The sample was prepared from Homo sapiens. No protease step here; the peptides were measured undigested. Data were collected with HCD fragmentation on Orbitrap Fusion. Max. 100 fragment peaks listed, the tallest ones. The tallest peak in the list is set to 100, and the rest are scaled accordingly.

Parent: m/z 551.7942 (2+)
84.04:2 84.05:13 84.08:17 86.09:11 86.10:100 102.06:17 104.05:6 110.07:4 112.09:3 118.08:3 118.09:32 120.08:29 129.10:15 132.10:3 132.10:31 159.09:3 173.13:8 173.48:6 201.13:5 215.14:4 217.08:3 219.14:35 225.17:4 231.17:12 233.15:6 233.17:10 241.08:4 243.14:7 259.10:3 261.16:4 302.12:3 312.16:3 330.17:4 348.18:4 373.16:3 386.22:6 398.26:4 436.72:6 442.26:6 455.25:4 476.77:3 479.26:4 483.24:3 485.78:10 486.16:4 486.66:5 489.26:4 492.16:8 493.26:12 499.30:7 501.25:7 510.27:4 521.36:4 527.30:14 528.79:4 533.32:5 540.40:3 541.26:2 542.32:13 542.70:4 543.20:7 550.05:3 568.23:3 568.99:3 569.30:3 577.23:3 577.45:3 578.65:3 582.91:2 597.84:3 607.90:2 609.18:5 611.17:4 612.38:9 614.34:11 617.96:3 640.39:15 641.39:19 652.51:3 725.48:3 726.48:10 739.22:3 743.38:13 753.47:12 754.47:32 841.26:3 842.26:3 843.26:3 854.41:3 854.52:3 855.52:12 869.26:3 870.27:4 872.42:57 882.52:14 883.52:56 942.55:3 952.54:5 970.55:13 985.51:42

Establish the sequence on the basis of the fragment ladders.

The precursor appears at m/z 551.7942 with charge 2+; its neutral mass is 1101.574 Da.

Start at 19.018 (water plus a proton) and follow the y series from the C-terminus:
y1 118.09: +99.07 = V
y2 231.17: +113.08 = L/I
y4 489.26: +258.09 = tentatively E + E
Step from the last y ion to MH+: 613.32 = an unassigned stretch

b series | from N-terminus | start H+ (1.007):
b? 386.22: +385.21 = an unassigned stretch
b? 501.25: +115.03 = D
b? 614.34: +113.09 = L/I
b? 743.38: +129.04 = E
b? 872.42: +129.04 = E
b? 985.51: +113.09 = L/I
The whole peptide (MH+ - H2O) lies 99.06 above the last b ion, matching V

Together the steps give [385.21 Da]DLEELV, with each open stretch written as its mass. I and L are not distinguished.

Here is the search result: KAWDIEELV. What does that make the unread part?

385.21 Da is KAW, whose residues add up to 385.211.
The peptide's calculated mass is 1101.571 Da.

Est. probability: 0.99
Ion assignments: 84.05 = imm(E-H2O), 84.08 = imm(K-NH3), 86.10 = imm(L/I), 102.06 = imm(E), 118.09 = y1, 159.09 = imm(W), 231.17 = y2, 373.16 = int. AWD, 386.22 = b3, 436.72 = b7²⁺, 483.24 = b4-H2O, 489.26 = y4, 493.26 = b8²⁺, 501.25 = b4, 614.34 = b5, 743.38 = b6, 854.41 = b7-H2O, 872.42 = b7, 985.51 = b8